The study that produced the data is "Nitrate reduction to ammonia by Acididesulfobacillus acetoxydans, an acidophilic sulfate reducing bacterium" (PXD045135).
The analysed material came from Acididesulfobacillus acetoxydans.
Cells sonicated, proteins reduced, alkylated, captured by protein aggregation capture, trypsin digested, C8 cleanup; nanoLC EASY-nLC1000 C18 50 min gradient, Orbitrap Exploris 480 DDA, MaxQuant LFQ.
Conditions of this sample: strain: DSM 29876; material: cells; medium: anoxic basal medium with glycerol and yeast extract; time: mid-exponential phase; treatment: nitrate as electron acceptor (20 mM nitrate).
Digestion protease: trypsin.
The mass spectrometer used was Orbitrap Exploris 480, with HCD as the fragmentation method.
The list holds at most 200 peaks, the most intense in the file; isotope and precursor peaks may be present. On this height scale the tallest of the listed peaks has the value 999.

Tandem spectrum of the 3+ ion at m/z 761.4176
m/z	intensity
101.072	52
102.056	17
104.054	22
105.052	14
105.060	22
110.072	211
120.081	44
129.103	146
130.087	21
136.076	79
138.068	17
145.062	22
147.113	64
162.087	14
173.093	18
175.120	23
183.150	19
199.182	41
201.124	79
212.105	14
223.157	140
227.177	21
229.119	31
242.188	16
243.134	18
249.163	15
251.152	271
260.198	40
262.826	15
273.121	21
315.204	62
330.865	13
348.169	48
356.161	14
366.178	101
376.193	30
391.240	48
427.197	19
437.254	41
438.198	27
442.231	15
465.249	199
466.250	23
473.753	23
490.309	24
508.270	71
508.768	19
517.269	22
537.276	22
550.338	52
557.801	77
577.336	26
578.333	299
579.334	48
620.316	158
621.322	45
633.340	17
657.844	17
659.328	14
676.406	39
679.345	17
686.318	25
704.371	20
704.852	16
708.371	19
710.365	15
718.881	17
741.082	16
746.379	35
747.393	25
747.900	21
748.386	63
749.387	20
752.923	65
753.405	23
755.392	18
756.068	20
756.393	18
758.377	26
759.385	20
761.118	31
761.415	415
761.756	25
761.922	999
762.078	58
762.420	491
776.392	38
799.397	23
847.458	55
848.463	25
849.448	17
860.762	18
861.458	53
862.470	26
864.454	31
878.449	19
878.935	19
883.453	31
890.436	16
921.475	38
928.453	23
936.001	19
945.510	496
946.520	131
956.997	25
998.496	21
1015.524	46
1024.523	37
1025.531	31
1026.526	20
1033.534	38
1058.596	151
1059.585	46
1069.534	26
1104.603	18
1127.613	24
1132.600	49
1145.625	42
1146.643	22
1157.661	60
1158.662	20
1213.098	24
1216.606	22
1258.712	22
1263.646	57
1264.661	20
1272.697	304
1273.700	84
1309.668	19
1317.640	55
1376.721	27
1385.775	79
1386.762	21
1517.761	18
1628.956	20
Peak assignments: 175.120 y1, 376.193 y3, 620.316 y5, 748.386 y6, 861.458 y7, 1024.523 y8, 227.177 b2, 1058.596 b10, 1145.625 b11, 1258.712 b12, 366.178 y6-17^2, 1263.646 y11-18, 1127.613 b11-18, 945.510 b17-17^2, 199.182 a2, 761.415 p^3, 212.105 int PGG, 101.072 Q immonium, 102.056 E immonium, 120.081 F immonium, 136.076 Y immonium, 621.322 y5+i, 749.387 y6+i, 761.756 p^3+i, 1025.531 y8+i, 1026.526 y8+2i
Interpretation: LISYKEIPGGSIYIQPFSNR
Reliability: fairly confident
Mods: none
Formula: C106H164N26O30
Monoisotopic mass: 2281.2107 Da
Intensity explained: 25%
Bonds covered: 9 of 19
Organism: Acididesulfobacillus acetoxydans
Observed mass: 2281.231 Da
Residues whose order the peaks leave open: S3-G10, P16-F17, S18-N19
Further peaks fit a co-eluting peptide: HLDVLPGDVSVMLK/2 at m/z 761.92, with 147.113 y1, 251.152 b2, 260.198 y2, 391.240 y3, 465.249 b4, 490.309 y4, 577.336 y5, 578.333 b5, 676.406 y6, 848.463 y8, 1033.534 b10, 1132.600 b11, 1157.661 y11, 1272.697 y12, 1376.721 b13, 1385.775 y13